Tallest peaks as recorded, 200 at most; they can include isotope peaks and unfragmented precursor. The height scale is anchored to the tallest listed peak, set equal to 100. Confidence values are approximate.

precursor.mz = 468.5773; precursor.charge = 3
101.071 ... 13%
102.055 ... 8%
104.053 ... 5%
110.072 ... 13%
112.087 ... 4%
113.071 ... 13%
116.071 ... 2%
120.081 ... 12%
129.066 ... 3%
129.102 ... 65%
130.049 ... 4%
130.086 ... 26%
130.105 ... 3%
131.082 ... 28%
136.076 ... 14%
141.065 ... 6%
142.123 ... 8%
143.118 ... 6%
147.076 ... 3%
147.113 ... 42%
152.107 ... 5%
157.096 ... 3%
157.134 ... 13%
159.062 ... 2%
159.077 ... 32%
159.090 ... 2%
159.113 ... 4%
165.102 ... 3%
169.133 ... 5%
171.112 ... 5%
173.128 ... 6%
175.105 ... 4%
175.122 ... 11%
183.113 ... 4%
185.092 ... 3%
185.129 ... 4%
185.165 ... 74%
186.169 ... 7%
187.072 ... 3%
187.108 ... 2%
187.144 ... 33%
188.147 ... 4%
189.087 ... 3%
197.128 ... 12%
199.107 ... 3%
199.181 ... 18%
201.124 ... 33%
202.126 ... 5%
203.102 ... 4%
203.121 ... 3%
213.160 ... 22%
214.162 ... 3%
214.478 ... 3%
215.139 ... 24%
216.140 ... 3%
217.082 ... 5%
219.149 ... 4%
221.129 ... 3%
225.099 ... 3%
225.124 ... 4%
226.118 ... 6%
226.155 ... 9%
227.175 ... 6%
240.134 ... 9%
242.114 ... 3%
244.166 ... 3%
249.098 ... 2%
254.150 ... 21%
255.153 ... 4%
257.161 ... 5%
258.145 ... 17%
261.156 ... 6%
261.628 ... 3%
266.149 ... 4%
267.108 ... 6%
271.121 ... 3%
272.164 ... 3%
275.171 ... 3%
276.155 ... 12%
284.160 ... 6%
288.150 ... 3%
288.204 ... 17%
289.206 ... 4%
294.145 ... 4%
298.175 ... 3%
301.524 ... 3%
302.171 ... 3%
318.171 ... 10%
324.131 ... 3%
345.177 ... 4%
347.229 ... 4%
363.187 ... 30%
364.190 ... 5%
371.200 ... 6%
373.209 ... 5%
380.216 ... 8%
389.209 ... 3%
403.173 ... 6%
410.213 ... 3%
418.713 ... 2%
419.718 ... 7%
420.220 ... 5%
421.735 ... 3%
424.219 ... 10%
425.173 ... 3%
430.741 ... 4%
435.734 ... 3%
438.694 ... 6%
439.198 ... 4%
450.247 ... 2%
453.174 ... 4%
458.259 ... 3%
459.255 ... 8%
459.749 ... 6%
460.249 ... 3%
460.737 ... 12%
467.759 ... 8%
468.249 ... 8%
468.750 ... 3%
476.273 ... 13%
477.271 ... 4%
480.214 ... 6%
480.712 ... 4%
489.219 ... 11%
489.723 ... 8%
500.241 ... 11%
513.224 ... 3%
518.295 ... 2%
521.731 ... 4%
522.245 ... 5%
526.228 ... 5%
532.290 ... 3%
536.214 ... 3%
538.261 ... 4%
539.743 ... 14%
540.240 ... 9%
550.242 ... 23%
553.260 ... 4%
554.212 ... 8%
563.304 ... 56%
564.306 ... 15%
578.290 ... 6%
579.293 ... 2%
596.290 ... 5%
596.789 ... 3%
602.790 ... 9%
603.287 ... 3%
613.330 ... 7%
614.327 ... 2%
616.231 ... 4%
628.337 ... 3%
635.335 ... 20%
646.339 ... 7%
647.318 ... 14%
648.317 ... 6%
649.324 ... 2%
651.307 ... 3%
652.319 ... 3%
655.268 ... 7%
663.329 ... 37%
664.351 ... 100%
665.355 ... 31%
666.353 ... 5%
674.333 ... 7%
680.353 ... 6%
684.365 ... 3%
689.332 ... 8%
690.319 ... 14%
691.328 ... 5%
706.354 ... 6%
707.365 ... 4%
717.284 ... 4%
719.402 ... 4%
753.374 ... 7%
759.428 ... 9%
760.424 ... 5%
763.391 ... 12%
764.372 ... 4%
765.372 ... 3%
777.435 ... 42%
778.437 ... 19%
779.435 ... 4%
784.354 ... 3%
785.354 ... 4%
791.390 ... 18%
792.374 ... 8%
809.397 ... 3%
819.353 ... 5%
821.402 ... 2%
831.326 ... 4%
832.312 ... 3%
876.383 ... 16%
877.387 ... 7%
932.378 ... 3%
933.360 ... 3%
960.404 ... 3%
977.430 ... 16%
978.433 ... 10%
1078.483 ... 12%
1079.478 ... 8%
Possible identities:
* VLLTTGEHEYNK (near certain)
Modified residues: none | Elemental formula: C62H98N16O21 | Precursor mass error: +0.6 ppm | Matched intensity: 28% | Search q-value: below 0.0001 | Protein match: Mandelate racemase/muconate lactonizing enzyme C-terminal domain-containing protein (DPMN_032299, A0A9D4M4F7) | Protein positions: 273-284 | Order not fixed by the main ion series: V1-L2, G6-E7
Annotated peaks:
* 185.17 = a(2)
* 129.10 = y(1)-H2O
* 147.11 = y(1)
* 131.08 = y(2)²⁺
* 130.09 = y(1)-NH3
* 213.16 = b(2)
* 977.43 = y(8)
* 876.38 = y(7)
* 690.32 = y(5)
* 136.08 = imm(Y)
* 539.74 = y(9)²⁺
* 110.07 = imm(H)
* 1078.48 = y(9)
* 489.22 = y(8)²⁺
* 424.22 = y(3)
* 978.43 = y(8) isotope
* 540.24 = y(9)²⁺ isotope
* 489.72 = y(8)²⁺ isotope
* 102.06 = imm(E)
* 1079.48 = y(9) isotope
* 186.17 = a(2) isotope
* 877.39 = y(7) isotope
* 261.16 = y(2)
* 480.21 = y(8)-H2O²⁺
* 438.69 = y(7)²⁺
* 691.33 = y(5) isotope
* 596.29 = y(10)²⁺
* 373.21 = internal LTTG
* 553.26 = y(4)
* 453.17 = internal GEHE
* 480.71 = y(8)-H2O²⁺ isotope
* 439.20 = y(7)²⁺ isotope
* 130.11 = y(1)-H2O isotope
* 214.16 = b(2) isotope
* 324.13 = internal GEH
* 960.40 = y(8)-NH3
* 596.79 = y(10)²⁺ isotope

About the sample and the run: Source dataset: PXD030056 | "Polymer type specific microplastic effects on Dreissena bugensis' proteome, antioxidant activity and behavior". organism=Dreissena rostriformis bugensis. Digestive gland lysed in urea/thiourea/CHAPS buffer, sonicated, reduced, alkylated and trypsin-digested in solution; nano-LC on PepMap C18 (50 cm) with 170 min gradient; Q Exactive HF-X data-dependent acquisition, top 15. Recorded for this sample: material: digestive gland. Proteolytic enzyme: trypsin. These spectra were measured on Q Exactive HF-X.